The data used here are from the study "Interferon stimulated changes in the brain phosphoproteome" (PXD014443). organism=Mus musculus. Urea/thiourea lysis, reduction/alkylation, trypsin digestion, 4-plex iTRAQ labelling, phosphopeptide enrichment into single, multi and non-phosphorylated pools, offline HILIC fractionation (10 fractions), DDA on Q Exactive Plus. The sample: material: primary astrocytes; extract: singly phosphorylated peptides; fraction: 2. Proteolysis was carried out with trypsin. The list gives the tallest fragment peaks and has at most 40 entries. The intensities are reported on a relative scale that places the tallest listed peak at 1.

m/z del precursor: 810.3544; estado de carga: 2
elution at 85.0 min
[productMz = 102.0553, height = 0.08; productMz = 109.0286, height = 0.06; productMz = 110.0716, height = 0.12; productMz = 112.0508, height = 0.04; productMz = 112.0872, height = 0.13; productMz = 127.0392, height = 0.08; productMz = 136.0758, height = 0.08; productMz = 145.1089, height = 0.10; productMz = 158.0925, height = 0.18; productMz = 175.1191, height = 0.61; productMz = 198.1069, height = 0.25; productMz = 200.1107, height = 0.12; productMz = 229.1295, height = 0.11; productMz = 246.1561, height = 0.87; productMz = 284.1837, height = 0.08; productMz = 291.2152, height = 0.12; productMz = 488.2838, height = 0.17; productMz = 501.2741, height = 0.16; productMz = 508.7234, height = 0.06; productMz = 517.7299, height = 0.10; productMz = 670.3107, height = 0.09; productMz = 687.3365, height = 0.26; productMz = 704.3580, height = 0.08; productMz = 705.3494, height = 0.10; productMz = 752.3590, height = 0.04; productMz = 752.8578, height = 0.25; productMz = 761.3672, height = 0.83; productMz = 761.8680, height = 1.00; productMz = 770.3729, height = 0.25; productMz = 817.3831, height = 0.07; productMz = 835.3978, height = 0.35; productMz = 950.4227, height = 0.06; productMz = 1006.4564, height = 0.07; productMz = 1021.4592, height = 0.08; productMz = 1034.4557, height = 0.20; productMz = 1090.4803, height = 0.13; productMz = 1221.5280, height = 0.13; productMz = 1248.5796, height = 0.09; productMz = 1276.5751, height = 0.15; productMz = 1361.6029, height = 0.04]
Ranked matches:
1) (+144.10)-RMS(+79.97)ADMSEIEAR - firm, 99%
Theoretical neutral mass: 1618.6966 Da
Matched intensity: 75%
Cleavages seen: 7 of 11
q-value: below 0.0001
Protein's organism: Mus musculus
Order not shown by the fragments: R1-S3, S7-E8, I9-E10
Ion assignments:
mz,ion
102.0553,imm. E
112.0872,imm. R-NH3
145.1089,whole tag
158.0925,y1-NH3
175.1191,y1
229.1295,y2-NH3
246.1561,y2
488.2838,y4
501.2741,b3-H3PO4
517.7299,b8-H3PO4(2+)
687.3365,b5-H3PO4
704.3580,y6
761.3672,precursor-H3PO4(2+)
761.8680,precursor-H3PO4(2+) iso1
817.3831,y7-H2O
835.3978,y7
950.4227,y8
1021.4592,y9
1034.4557,b8-H3PO4
1090.4803,y10-H3PO4
1221.5280,y11-H3PO4
1276.5751,b10-H3PO4